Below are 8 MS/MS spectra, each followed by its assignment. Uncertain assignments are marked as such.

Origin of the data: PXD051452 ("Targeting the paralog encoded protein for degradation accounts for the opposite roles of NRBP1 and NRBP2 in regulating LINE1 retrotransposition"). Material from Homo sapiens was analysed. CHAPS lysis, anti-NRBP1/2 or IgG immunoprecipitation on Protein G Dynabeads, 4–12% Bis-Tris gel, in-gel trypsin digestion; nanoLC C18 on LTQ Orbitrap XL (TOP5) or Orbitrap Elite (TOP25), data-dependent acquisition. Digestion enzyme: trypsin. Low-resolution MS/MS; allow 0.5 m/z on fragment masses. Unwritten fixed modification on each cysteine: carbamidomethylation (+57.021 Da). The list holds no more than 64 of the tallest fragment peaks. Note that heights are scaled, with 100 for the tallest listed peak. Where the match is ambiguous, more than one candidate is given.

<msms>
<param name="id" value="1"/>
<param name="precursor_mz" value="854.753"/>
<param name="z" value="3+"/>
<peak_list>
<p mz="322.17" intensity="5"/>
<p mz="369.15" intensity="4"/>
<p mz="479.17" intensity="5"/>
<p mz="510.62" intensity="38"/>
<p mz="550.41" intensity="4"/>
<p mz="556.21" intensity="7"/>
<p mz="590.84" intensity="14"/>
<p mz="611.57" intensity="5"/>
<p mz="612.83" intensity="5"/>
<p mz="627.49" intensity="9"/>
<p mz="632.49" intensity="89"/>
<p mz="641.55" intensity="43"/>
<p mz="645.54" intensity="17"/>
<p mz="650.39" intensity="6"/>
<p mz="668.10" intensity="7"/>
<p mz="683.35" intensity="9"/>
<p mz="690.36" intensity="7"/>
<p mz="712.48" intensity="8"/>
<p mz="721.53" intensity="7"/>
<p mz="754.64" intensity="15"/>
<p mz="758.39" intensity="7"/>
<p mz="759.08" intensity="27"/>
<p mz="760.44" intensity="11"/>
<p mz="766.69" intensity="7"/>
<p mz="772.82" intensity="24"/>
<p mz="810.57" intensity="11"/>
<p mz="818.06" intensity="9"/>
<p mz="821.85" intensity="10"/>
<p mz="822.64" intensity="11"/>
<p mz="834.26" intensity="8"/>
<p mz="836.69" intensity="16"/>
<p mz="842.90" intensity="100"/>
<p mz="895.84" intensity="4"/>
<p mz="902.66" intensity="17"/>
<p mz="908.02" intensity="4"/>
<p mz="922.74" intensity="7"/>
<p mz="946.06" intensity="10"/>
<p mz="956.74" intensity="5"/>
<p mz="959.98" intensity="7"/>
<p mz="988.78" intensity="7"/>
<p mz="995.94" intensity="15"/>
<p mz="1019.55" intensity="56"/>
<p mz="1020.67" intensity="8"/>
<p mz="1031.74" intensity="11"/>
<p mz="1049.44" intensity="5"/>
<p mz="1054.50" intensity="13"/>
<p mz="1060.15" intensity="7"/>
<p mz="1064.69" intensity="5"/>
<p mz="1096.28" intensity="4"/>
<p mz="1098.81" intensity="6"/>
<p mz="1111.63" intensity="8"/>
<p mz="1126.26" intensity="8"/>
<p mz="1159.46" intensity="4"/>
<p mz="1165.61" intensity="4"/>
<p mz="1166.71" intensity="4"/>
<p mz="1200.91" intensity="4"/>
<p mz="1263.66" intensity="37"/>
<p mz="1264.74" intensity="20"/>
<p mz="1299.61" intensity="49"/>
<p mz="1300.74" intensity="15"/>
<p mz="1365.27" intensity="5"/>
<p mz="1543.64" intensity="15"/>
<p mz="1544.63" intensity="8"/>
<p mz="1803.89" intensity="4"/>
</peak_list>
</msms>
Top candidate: [Delta:H(2)C(2)]-VWEDRPSSAGSTPFPYNPLIM[Oxidation]R, 85%
Mods: an acetaldehyde adduct on the N-terminus and oxidation on M21; Bonds covered: 13 of 21; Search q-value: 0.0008; Organism: Homo sapiens
Annotation: 322.17: y2, 645.54: y5, 1019.55: y8, 510.62: y8(2+), 1263.66: y10, 632.49: y10(2+), 683.35: y11(2+), 754.64: y13(2+), 834.26: y15(2+), 1126.26: y20(2+), 556.21: b4, 712.48: b5, 1054.50: b9, 1111.63: b10, 1299.61: b12, 650.39: b12(2+), 1543.64: b14, 772.82: b14(2+), 1803.89: b16, 902.66: b16(2+), 1064.69: b19(2+), 590.84: b11-18(2+), 641.55: b12-18(2+), 1020.67: y8 isotope, 1264.74: y10 isotope, 1300.74: b12 isotope, 1544.63: b14 isotope

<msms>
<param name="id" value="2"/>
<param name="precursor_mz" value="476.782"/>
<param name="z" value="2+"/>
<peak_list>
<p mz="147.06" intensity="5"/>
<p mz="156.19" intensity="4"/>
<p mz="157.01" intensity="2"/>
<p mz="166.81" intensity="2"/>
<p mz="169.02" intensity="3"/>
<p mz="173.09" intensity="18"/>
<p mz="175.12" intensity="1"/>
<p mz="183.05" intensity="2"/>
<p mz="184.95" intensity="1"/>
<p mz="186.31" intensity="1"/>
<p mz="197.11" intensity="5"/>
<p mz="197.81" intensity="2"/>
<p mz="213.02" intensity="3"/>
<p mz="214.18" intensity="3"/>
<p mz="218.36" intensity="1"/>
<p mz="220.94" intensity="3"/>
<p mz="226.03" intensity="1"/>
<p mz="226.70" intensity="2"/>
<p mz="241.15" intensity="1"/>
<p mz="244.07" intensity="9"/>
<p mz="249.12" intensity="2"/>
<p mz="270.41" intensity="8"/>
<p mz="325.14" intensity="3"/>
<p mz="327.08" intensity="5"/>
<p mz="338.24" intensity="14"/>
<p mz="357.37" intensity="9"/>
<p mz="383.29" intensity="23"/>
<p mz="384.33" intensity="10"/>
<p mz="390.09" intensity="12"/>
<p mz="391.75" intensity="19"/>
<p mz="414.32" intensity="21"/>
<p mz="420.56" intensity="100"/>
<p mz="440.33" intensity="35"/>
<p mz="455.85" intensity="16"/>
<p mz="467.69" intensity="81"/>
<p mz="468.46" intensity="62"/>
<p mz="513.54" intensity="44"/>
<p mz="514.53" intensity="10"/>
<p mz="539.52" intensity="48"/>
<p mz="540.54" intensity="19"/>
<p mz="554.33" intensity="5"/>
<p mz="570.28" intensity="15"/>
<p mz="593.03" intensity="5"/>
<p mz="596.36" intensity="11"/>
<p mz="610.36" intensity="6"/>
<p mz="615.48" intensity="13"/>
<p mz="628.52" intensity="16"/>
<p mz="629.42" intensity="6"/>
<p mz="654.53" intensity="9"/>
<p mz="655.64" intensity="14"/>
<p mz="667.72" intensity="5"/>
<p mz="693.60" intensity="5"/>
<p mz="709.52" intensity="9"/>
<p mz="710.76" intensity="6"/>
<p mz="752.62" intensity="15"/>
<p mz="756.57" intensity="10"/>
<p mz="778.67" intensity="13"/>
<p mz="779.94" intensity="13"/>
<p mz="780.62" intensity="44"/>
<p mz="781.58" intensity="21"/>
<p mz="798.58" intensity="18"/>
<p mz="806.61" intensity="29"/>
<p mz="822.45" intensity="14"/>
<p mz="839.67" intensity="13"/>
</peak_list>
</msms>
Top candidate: unknown

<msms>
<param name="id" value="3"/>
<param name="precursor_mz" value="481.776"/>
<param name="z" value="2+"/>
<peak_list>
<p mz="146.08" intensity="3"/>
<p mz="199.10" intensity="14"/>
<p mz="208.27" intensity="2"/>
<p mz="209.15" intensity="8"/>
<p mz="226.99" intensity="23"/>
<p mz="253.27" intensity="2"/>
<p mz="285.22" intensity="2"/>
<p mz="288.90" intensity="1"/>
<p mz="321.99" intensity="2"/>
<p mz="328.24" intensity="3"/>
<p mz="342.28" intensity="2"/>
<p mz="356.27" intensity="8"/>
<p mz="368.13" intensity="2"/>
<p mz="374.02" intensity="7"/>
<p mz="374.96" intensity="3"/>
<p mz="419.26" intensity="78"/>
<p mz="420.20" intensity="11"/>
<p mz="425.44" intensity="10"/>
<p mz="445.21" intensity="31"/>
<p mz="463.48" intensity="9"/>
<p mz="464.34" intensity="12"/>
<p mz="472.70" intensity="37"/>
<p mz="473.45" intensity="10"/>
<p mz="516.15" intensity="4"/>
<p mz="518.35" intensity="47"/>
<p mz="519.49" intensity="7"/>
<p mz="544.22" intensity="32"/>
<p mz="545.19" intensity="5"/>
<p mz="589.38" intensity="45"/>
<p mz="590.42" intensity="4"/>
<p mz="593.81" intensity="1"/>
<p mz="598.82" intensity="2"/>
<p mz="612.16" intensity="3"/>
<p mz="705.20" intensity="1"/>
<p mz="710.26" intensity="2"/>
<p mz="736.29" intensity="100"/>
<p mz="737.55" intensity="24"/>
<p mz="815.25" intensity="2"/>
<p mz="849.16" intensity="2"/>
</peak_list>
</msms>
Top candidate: none found

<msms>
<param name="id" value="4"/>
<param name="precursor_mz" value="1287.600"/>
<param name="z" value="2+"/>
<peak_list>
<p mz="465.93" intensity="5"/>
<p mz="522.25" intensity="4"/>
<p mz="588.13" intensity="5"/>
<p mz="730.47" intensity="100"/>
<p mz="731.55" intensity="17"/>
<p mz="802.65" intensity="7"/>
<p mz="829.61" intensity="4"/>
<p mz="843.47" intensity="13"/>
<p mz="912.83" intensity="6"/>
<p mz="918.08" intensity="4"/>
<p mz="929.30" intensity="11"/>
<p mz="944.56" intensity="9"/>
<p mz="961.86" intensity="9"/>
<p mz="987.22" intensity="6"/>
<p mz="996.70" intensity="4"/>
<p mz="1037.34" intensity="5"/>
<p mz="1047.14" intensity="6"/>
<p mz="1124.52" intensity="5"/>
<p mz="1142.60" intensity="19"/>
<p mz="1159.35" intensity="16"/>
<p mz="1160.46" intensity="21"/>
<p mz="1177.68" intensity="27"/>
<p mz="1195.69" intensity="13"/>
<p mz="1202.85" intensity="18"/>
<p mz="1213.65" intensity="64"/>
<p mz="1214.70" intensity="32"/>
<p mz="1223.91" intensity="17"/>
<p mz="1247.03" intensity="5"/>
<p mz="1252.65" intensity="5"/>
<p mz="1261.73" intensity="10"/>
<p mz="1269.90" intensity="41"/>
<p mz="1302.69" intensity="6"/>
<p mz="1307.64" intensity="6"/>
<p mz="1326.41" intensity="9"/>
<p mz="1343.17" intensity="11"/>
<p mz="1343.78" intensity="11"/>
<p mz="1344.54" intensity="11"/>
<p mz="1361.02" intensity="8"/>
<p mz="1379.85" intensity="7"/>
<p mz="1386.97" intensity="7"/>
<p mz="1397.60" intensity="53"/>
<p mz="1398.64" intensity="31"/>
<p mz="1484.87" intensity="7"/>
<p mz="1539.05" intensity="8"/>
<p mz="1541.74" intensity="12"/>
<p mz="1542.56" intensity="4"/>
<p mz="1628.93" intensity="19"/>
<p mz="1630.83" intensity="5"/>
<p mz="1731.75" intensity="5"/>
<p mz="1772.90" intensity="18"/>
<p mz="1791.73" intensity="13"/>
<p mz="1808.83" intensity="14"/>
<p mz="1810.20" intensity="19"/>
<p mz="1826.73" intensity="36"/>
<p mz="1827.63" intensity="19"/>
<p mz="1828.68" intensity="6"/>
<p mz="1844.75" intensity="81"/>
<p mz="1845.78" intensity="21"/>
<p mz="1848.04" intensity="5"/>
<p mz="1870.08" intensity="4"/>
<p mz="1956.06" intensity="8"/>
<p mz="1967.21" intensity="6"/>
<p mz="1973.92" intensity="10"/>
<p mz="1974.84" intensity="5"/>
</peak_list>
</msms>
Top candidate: AVSEDVSNGSSGSPSPGDTLPW[Oxidation]NLGK, 55% or AVSEDVSNGSSGSPSPGDTLP[Oxidation]WNLGK, 15%
Positional isomers that this scan does not fully resolve.
Annotation for the leading candidate: 730.47: y6, 843.47: y7, 944.56: y8, 1213.65: y11, 1397.60: y13, 1484.87: y14, 1541.74: y15, 1628.93: y16, 1772.90: y18, 1973.92: y20, 1037.34: y21(2+), 1202.85: y24(2+), 1177.68: b13, 1630.83: b18, 1731.75: b19, 1844.75: b20, 1195.69: y11-18, 1379.85: y13-18, 1870.08: y19-17, 1956.06: y20-18, 929.30: b10-17, 1160.46: b13-17, 1343.78: b15-18, 1344.54: b15-17, 1826.73: b20-18, 1159.35: y23(2+) or b13-18, 731.55: y6 isotope, 1214.70: y11 isotope, 1398.64: y13 isotope, 1542.56: y15 isotope, 1827.63: b20-18 isotope, 1845.78: b20 isotope, 1974.84: y20 isotope

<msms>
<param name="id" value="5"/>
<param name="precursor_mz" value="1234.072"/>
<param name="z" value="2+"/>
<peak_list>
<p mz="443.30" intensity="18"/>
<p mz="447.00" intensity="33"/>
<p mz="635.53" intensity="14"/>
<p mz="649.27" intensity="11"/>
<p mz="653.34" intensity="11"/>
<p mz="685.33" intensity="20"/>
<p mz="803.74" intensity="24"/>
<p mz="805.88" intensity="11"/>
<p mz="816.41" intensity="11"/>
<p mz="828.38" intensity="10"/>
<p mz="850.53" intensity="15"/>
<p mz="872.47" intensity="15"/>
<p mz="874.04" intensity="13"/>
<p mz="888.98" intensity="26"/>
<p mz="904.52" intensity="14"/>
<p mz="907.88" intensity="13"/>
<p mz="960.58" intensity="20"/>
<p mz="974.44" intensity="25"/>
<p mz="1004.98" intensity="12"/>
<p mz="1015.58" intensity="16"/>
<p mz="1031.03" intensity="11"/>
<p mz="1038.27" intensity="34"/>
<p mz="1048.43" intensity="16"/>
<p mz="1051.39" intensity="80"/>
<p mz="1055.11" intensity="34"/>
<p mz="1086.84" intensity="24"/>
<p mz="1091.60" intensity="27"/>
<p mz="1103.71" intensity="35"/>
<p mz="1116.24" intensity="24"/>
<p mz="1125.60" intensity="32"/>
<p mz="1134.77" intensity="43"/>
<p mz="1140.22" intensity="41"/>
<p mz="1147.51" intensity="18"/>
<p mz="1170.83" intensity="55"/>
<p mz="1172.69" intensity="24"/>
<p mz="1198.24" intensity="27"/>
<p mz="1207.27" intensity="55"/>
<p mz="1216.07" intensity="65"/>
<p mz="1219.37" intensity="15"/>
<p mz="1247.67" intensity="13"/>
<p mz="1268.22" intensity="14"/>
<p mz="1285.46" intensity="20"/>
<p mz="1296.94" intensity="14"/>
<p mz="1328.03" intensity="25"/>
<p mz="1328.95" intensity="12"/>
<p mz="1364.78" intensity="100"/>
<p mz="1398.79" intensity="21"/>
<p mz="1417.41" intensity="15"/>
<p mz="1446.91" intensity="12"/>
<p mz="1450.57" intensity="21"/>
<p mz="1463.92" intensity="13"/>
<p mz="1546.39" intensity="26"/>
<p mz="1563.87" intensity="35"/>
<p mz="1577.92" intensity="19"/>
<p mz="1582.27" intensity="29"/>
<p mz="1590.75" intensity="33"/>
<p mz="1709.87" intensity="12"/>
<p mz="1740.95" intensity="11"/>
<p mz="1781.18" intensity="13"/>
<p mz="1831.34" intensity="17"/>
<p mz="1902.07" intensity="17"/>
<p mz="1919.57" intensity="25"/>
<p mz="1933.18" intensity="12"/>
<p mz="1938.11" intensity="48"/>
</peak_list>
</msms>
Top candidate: not identified

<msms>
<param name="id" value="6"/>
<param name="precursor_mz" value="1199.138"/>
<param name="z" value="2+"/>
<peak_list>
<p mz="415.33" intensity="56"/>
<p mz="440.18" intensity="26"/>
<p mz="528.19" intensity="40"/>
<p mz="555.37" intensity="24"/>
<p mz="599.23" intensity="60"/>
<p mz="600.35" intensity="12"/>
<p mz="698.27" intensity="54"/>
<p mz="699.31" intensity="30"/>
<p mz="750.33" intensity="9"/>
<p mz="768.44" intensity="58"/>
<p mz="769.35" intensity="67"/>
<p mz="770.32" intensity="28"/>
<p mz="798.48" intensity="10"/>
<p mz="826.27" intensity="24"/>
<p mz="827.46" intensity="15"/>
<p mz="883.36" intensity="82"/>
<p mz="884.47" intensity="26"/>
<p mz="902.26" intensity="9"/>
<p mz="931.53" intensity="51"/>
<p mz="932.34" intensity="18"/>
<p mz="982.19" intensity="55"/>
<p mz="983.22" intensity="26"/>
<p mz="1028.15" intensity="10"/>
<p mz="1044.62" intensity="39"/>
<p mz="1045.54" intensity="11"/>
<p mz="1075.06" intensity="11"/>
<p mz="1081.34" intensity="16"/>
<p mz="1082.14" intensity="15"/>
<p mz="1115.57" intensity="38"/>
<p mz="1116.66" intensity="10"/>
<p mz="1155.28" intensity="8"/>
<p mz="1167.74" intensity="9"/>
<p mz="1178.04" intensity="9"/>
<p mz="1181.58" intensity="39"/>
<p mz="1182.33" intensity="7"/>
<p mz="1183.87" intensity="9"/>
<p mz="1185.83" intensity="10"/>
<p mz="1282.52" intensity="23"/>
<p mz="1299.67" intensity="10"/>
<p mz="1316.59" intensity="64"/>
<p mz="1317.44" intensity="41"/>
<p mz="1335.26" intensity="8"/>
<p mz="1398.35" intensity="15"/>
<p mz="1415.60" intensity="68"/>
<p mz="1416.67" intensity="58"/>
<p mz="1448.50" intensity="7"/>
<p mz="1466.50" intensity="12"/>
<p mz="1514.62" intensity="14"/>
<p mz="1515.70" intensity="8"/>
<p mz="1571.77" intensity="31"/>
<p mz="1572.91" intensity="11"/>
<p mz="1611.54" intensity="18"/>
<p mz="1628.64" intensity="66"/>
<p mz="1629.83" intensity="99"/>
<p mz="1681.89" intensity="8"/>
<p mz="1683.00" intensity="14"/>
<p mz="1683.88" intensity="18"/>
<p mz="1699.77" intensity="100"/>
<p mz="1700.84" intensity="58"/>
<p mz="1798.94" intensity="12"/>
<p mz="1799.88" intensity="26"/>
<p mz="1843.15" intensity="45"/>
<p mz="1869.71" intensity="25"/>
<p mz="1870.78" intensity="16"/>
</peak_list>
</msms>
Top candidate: [Delta:H(2)C(2)]-FGLALAVAGGVVNSALYNVDAGHR, 90%
Mods: an acetaldehyde adduct on the N-terminus; Bonds covered: 15 of 23; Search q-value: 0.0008; Organism: Homo sapiens
Annotation: 440.18: y4, 555.37: y5, 768.44: y7, 931.53: y8, 1044.62: y9, 1115.57: y10, 1316.59: y12, 1415.60: y13, 1514.62: y14, 1571.77: y15, 1628.64: y16, 1699.77: y17, 1798.94: y18, 1869.71: y19, 415.33: b4, 528.19: b5, 599.23: b6, 698.27: b7, 769.35: b8, 826.27: b9, 883.36: b10, 1081.34: b12, 1282.52: b14, 1629.83: b17, 1843.15: b19, 750.33: y7-18, 1299.67: y12-17, 1681.89: y17-18, 1075.06: y22-18(2+), 1448.50: b16-18, 798.48: a9, 600.35: b6 isotope, 699.31: b7 isotope, 770.32: b8 isotope, 827.46: b9 isotope, 884.47: b10 isotope, 932.34: y8 isotope, 1045.54: y9 isotope, 1116.66: y10 isotope, 1317.44: y12 isotope, 1416.67: y13 isotope, 1515.70: y14 isotope, 1572.91: y15 isotope, 1700.84: y17 isotope, 1870.78: y19 isotope

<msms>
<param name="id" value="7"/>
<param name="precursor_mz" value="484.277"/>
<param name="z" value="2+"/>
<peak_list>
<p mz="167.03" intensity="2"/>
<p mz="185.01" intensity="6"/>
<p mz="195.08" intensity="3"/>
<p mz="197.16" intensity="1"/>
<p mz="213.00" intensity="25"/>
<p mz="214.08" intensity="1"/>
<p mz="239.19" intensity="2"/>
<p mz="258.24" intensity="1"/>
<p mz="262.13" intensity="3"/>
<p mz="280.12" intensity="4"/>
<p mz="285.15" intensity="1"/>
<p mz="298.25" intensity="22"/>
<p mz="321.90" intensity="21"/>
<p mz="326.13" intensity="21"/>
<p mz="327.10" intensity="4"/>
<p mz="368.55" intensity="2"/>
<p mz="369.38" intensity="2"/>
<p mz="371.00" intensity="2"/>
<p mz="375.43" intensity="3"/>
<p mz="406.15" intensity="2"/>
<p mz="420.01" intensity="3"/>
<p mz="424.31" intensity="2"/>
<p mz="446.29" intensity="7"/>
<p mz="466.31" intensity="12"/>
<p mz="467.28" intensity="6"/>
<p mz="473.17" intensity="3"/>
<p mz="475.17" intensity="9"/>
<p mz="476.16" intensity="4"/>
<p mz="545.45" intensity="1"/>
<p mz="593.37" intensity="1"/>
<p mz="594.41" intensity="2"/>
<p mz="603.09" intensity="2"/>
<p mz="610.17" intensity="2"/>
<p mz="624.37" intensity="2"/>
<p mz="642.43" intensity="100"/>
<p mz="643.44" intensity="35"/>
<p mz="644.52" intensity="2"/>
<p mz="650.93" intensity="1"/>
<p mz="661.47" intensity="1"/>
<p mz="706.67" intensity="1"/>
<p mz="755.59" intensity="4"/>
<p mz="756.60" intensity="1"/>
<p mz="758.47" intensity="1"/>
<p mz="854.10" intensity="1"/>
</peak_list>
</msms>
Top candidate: [Delta:H(2)C(2)]-EGLPVALDK, 85%
Mods: an acetaldehyde adduct on the N-terminus; Bonds covered: 5 of 8; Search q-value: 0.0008; Organism: Homo sapiens
Annotation: 262.13: y2, 375.43: y3, 446.29: y4, 642.43: y6, 321.90: y6(2+), 755.59: y7, 213.00: b2, 326.13: b3, 195.08: b2-18, 185.01: a2, 298.25: a3, 475.17: parent-18(2+), 643.44: y6 isotope, 756.60: y7 isotope

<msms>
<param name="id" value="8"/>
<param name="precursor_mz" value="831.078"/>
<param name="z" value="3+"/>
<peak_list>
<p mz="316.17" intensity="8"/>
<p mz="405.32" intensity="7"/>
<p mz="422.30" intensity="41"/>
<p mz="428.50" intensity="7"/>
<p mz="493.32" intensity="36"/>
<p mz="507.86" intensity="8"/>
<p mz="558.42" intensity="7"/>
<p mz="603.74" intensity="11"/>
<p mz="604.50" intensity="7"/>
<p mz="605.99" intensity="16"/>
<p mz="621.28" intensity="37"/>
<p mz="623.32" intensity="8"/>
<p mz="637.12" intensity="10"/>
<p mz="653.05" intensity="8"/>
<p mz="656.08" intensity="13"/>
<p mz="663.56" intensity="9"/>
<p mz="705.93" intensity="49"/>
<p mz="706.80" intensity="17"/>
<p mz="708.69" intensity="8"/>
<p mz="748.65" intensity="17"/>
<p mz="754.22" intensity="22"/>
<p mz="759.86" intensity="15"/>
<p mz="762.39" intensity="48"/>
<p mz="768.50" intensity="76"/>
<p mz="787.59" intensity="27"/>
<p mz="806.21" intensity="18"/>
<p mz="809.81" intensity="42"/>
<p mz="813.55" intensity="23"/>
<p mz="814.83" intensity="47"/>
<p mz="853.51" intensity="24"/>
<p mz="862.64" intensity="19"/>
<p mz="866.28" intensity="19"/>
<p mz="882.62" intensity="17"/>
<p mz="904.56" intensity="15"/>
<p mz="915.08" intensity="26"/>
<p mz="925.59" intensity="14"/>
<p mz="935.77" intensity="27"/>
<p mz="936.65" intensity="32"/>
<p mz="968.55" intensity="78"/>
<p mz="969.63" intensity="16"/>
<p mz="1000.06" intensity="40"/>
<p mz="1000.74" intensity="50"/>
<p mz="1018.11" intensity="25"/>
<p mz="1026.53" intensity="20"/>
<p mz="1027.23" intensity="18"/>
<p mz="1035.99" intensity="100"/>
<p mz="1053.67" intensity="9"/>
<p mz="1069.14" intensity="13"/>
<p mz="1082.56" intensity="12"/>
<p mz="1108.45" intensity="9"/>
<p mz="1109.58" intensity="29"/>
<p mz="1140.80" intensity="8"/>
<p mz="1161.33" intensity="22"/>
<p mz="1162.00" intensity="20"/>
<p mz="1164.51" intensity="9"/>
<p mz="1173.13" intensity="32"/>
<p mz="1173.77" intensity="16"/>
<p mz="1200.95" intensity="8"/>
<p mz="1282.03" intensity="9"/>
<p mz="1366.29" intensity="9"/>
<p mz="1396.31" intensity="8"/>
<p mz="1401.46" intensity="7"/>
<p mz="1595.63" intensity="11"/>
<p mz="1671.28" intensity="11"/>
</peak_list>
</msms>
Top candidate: AVTGYKDPYTGQQ[Deamidated]ISLFQAM[Oxidation]QK, 60% or AVTGYKDPYTGQ[Deamidated]QISLFQAM[Oxidation]QK, 35%
Positional isomers that this scan does not fully resolve.
Organism: Homo sapiens
Annotation for the leading candidate: 422.30: y3, 493.32: y4, 621.28: y5, 768.50: y6, 968.55: y8, 605.99: y10(2+), 936.65: y16(2+), 1000.74: y17(2+), 1161.33: y20(2+), 705.93: b13(2+), 762.39: b14(2+), 806.21: b15(2+), 862.64: b16(2+), 1000.06: b18(2+), 1035.99: b19(2+), 1173.13: b21(2+), 405.32: y3-17, 853.51: b16-18(2+), 1026.53: b19-18(2+), 969.63: y8 isotope